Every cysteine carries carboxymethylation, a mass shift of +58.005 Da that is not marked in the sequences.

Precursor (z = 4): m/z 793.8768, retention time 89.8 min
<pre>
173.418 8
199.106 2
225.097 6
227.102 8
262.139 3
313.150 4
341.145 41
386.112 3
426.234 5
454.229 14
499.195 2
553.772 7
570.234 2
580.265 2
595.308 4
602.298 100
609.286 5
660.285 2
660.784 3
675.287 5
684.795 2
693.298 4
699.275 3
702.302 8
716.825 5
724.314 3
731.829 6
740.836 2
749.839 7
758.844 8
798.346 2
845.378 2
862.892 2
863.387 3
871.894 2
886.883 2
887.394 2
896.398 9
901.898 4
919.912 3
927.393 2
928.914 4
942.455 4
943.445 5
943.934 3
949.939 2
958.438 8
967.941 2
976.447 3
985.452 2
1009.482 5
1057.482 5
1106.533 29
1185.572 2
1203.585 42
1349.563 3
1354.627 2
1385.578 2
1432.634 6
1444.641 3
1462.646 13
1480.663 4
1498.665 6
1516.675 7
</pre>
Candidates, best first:
1) SHCIAEVEK[Hex]DAIPENLPPLTADFAEDK - 0.70
Measured neutral mass: 3171.478 Da
Fragment ions: 602.298 = y11++, 1203.585 = y11, 341.145 = internal PEN, 1106.533 = y10, 454.229 = internal IPEN, 896.398 = y8, 758.844 = b12++, 702.302 = b11++, 227.102 = internal PE, 1516.675 = b12, 553.772 = y10++, 749.839 = b12-H2O++, 1498.665 = b12-H2O, 225.097 = b2, 1009.482 = y9, 609.286 = y5, 595.308 = internal PPLTAD, 928.914 = b15++, 693.298 = b11-H2O++, 262.139 = y2, 699.275 = b6, 386.112 = b3, 919.912 = b15-H2O++, 724.314 = y6, 863.387 = b14-H2O++ isotope, 976.447 = b16-H2O++, 499.195 = b4, 871.894 = b14++, 798.346 = b7, 985.452 = b16++, 1185.572 = y11-H2O, 927.393 = b8, 570.234 = b5, 1385.578 = b11-H2O, 862.892 = b14-H2O++, 199.106 = internal PE-CO

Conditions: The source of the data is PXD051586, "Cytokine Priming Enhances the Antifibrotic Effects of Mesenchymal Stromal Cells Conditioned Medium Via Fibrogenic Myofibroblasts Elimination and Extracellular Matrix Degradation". Organism: Homo sapiens. Conditioned medium concentrated on 3 kDa filters, protein quantified by Bradford, trypsin digestion; label-free LC-MS/MS on Ultimate 3000 HPLC with Orbitrap Fusion; Mascot search against human SwissProt. Sample details: strain: adipose-derived mesenchymal stromal cells; material: conditioned medium; treatment: none (resting); extract: proteins retained on 3 kDa filter. The digesting enzyme was trypsin. Instrument | Orbitrap Fusion.